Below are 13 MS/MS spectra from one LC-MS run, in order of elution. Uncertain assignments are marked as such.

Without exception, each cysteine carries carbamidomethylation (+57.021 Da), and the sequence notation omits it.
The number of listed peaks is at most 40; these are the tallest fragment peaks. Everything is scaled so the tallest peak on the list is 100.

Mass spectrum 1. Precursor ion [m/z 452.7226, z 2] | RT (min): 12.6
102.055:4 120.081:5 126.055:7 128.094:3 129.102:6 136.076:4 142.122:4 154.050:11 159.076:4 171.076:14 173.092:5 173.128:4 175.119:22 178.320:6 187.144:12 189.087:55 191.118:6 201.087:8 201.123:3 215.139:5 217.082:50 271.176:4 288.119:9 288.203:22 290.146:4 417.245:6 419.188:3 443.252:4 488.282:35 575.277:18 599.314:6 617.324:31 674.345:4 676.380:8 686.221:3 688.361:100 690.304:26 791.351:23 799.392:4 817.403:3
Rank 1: SEAEAELR
Match confidence: 99%
Backbone bonds with an ion: 7 of 7
Peak labels: {"102.055": "immonium E", "173.092": "internal EA-CO", "175.119": "y1+", "189.087": "a2+", "201.087": "internal EA", "217.082": "b2+", "271.176": "y2-NH3+", "288.119": "b3+", "288.203": "y2+", "417.245": "y3+", "488.282": "y4+", "599.314": "y5-H2O+", "617.324": "y5+", "688.361": "y6+", "799.392": "y7-H2O+", "817.403": "y7+"}

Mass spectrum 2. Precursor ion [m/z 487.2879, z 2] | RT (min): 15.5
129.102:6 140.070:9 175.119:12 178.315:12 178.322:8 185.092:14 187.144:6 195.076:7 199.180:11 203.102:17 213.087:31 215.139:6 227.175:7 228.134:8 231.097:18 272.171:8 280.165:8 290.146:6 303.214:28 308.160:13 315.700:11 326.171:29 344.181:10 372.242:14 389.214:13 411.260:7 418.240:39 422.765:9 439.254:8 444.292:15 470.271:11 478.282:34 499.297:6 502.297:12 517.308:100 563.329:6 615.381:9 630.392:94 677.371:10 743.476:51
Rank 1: ETLLVDRK
Match confidence: 99%
Backbone bonds with an ion: 6 of 7
Peak labels: {"129.102": "y1-H2O+", "187.144": "internal TL-CO", "199.180": "internal LL-CO", "203.102": "a2+", "213.087": "b2-H2O+", "215.139": "internal TL", "227.175": "internal LL", "231.097": "b2+", "303.214": "y2+", "315.700": "y5++", "326.171": "b3-H2O+", "344.181": "b3+", "372.242": "y6++", "418.240": "y3+", "422.765": "y7++", "439.254": "b4-H2O+", "478.282": "parent-H2O++", "499.297": "y4-H2O+", "517.308": "y4+", "630.392": "y5+", "743.476": "y6+"}

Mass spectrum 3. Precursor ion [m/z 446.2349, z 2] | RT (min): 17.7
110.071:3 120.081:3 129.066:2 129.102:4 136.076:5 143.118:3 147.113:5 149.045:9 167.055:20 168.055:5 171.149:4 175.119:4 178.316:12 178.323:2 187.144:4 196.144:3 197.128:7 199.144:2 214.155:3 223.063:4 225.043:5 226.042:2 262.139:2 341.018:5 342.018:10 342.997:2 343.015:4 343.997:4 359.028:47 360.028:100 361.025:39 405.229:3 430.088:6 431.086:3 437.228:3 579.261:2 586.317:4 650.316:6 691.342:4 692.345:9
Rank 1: QIGAM[+15.9949]LDK
Match confidence: 90%
Backbone bonds with an ion: 3 of 7
Peak labels: {"129.102": "y1-H2O+", "147.113": "y1+", "214.155": "a2+", "262.139": "y2+", "437.228": "parent-H2O++", "586.317": "y6-CH4SO+", "650.316": "y6+"}

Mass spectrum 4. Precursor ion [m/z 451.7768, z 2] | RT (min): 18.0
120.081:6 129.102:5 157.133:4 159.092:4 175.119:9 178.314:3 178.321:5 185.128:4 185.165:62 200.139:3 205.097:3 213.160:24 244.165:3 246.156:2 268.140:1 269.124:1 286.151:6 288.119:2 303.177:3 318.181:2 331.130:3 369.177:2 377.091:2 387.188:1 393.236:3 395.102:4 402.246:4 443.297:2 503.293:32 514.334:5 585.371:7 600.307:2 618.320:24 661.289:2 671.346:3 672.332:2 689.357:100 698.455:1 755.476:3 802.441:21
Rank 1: FGLAAAKPK
Match confidence: 90%
Backbone bonds with an ion: 6 of 8
Peak labels: {"120.081": "immonium F", "129.102": "y1-H2O+", "205.097": "b2+", "244.165": "y2+", "318.181": "b3+", "443.297": "y4+", "514.334": "y5+", "585.371": "y6+", "698.455": "y7+", "755.476": "y8+"}

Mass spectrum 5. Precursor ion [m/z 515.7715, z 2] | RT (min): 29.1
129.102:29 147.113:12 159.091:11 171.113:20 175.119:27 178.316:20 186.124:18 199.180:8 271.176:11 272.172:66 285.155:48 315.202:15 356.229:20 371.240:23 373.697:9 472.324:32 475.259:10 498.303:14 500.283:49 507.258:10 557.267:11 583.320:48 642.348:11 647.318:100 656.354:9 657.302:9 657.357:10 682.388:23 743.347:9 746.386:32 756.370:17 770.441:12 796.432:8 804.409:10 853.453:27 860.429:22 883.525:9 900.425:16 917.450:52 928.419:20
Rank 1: LGNVM[+15.9949]EVPR
Match confidence: 99%
Backbone bonds with an ion: 8 of 8
Peak labels: {"171.113": "b2+", "175.119": "y1+", "272.172": "y2+", "285.155": "b3+", "371.240": "y3+", "373.697": "y6++", "500.283": "y4+", "507.258": "parent-NH3++", "583.320": "y5-CH4SO+", "647.318": "y5+", "682.388": "y6-CH4SO+", "746.386": "y6+", "796.432": "y7-CH4SO+", "853.453": "y8-CH4SO+", "860.429": "y7+", "900.425": "y8-NH3+", "917.450": "y8+"}

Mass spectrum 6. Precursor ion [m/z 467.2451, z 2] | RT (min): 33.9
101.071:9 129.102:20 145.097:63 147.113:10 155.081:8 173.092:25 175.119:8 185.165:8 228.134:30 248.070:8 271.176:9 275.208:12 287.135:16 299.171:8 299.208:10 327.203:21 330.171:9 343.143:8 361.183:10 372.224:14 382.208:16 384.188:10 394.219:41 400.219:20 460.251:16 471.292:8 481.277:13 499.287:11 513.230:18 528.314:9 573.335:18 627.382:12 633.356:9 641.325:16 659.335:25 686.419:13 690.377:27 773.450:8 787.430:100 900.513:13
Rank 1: CSLLVGER
Match confidence: 90%
Backbone bonds with an ion: 6 of 7
Peak labels: {"175.119": "y1+", "248.070": "b2+", "287.135": "y2-NH3+", "343.143": "b3-H2O+", "361.183": "y3+", "460.251": "y4+", "573.335": "y5+", "686.419": "y6+", "773.450": "y7+"}

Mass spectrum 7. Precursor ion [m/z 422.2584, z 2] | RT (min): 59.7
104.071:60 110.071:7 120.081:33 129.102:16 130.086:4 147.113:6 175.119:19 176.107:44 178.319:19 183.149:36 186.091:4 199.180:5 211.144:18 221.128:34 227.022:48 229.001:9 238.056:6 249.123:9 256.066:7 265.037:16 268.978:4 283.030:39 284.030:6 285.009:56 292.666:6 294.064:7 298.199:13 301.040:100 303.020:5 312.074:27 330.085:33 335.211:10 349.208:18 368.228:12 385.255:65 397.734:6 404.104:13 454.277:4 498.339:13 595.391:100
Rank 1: FTPLPLR
Match confidence: 95%
Backbone bonds with an ion: 4 of 6
Peak labels: {"120.081": "immonium F", "175.119": "y1+", "221.128": "a2+", "249.123": "b2+", "298.199": "y5++", "368.228": "y3-NH3+", "385.255": "y3+", "498.339": "y4+", "595.391": "y5+"}

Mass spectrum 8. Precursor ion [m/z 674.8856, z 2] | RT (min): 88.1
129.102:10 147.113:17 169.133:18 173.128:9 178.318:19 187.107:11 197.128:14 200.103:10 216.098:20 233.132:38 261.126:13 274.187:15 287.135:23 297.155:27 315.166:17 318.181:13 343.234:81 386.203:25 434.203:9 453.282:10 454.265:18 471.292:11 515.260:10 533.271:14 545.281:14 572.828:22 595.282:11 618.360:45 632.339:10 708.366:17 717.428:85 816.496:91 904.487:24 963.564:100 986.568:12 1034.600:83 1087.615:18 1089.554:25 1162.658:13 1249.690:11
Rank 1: VSQAFVVFQPVK
Match confidence: 99%
Backbone bonds with an ion: 10 of 11
Peak labels: {"129.102": "y1-H2O+", "147.113": "y1+", "169.133": "internal PV-CO", "187.107": "b2+", "197.128": "internal PV", "200.103": "internal QA", "216.098": "internal SQ", "287.135": "internal SQA", "297.155": "b3-H2O+", "315.166": "b3+", "318.181": "internal AFV", "343.234": "y3+", "386.203": "b4+", "434.203": "internal SQAF", "453.282": "y4-H2O+", "454.265": "y4-NH3+", "471.292": "y4+", "515.260": "b5-H2O+", "533.271": "b5+", "618.360": "y5+", "632.339": "b6+", "717.428": "y6+", "816.496": "y7+", "963.564": "y8+", "1034.600": "y9+", "1162.658": "y10+", "1249.690": "y11+"}

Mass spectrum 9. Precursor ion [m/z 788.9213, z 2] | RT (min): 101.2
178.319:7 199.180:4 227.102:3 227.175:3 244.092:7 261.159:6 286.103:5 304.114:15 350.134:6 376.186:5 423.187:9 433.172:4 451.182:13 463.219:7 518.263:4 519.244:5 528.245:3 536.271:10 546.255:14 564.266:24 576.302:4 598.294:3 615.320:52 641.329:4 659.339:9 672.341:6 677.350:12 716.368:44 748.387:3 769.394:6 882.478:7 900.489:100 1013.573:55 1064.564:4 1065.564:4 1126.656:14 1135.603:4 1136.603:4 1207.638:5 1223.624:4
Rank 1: TSDFLILATPGGAGTR
Match confidence: 90%
Backbone bonds with an ion: 7 of 15
Peak labels: {"199.180": "internal LI-CO", "227.175": "internal LI", "261.159": "internal FL", "286.103": "b3-H2O+", "304.114": "b3+", "350.134": "internal SDF", "376.186": "internal DFL", "423.187": "a4+", "433.172": "b4-H2O+", "451.182": "b4+", "463.219": "internal SDFL", "518.263": "y6+", "536.271": "a5+", "546.255": "b5-H2O+", "564.266": "b5+", "598.294": "y7-NH3+", "615.320": "y7+", "659.339": "b6-H2O+", "677.350": "b6+", "716.368": "y8+", "769.394": "y9-H2O+", "882.478": "y10-H2O+", "900.489": "y10+", "1013.573": "y11+", "1126.656": "y12+"}

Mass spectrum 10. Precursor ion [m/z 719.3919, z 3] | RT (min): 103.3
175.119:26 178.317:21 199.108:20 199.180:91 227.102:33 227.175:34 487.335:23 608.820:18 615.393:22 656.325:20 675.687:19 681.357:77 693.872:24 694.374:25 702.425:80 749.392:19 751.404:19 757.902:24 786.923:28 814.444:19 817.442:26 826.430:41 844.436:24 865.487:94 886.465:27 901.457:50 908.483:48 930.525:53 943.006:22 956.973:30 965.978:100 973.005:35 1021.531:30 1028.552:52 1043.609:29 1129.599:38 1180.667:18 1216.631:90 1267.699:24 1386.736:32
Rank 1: ASLLDSEKLISGDKYTFIR
Match confidence: 60%
Peak labels: {"175.119": "y1+", "826.430": "b8-H2O+", "844.436": "b8+", "886.465": "y15++", "943.006": "y16++"}

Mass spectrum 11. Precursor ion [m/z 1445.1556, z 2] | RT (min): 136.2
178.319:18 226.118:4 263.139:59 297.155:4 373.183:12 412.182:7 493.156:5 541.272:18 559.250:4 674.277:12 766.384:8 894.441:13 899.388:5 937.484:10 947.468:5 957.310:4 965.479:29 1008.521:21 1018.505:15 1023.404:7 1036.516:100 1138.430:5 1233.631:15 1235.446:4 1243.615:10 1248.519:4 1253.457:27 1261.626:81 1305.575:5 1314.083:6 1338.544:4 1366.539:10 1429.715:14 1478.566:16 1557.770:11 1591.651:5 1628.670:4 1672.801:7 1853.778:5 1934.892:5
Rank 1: ESRPAPQQAAPQPAQDFDSFDDDIPF
Match confidence: 90%
Backbone bonds with an ion: 12 of 25
Peak labels: {"226.118": "internal PQ", "263.139": "y2+", "297.155": "internal APQ", "373.183": "b3+", "412.182": "internal PAQD", "493.156": "internal FDDD", "541.272": "b5+", "559.250": "internal PAQDF", "674.277": "internal PAQDFD", "766.384": "b7+", "894.441": "b8+", "937.484": "a9+", "947.468": "b9-H2O+", "965.479": "b9+", "1008.521": "a10+", "1018.505": "b10-H2O+", "1036.516": "b10+", "1233.631": "a12+", "1243.615": "b12-H2O+", "1261.626": "b12+", "1305.575": "b24-NH3++", "1314.083": "b24++", "1429.715": "b14+", "1557.770": "b15+", "1628.670": "y14+", "1672.801": "b16+", "1853.778": "y16+", "1934.892": "b18+"}

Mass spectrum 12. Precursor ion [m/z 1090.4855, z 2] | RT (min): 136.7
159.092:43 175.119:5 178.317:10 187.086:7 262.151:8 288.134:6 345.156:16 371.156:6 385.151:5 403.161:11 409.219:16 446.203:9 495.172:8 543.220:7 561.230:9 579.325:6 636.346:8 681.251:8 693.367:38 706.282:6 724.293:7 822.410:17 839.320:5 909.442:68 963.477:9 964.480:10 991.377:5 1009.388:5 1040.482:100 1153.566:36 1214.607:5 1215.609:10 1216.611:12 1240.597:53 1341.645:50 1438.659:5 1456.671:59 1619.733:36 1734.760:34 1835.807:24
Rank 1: SAWTDYDTSIMSEGGGIFSR
Match confidence: 99%
Backbone bonds with an ion: 16 of 19
Peak labels: {"159.092": "immonium W", "175.119": "y1+", "262.151": "y2+", "288.134": "internal WT", "345.156": "b3+", "385.151": "internal WTD-H2O", "403.161": "internal WTD", "409.219": "y3+", "446.203": "b4+", "495.172": "internal TDYD", "543.220": "b5-H2O+", "561.230": "b5+", "579.325": "y5+", "636.346": "y6+", "693.367": "y7+", "706.282": "b6-H2O+", "724.293": "b6+", "822.410": "y8+", "839.320": "b7+", "909.442": "y9+", "1009.388": "b9-H2O+", "1040.482": "y10+", "1153.566": "y11+", "1240.597": "y12+", "1341.645": "y13+", "1438.659": "y14-H2O+", "1456.671": "y14+", "1619.733": "y15+", "1734.760": "y16+", "1835.807": "y17+"}

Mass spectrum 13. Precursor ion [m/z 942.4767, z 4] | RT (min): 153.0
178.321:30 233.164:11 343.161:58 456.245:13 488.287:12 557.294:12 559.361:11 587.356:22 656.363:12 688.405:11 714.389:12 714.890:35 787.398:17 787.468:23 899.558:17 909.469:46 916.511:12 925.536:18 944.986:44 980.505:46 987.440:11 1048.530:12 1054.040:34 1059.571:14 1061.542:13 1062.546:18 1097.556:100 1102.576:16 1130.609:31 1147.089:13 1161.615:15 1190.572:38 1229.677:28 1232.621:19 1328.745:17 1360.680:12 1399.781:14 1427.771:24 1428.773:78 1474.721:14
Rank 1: FIGGLVTGGGSEDLGNVSFAAGSSELNKDAEGALNTLAK
Match confidence: 90%
Backbone bonds with an ion: 15 of 38
Peak labels: {"233.164": "a2+", "488.287": "b5+", "559.361": "a6+", "587.356": "b6+", "688.405": "b7+", "787.468": "y8+", "909.469": "y18++", "916.511": "y9+", "944.986": "y19++", "980.505": "y20++", "1054.040": "y21++", "1097.556": "y22++", "1102.576": "y11+", "1147.089": "y23++", "1190.572": "b13+", "1232.621": "y25++", "1360.680": "b15+", "1474.721": "b16+"}
Probable co-eluting peptide: TAIEAAVVALEAAIKGDDK, charge 2, m/z 943.02; its peaks: b6+ 557.294, b7+ 656.363, y10+ 1059.571, y11+ 1130.609, y12+ 1229.677, y13+ 1328.745, y14+ 1399.781

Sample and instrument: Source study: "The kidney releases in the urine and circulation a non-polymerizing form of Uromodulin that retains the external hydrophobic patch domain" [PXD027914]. Recorded for this sample: organism: Homo sapiens; method: Orbitrap Fusion Lumos, trypsin digest, EThcD. The protein sample was treated with trypsin for digestion. Ion dissociation was performed by HCD.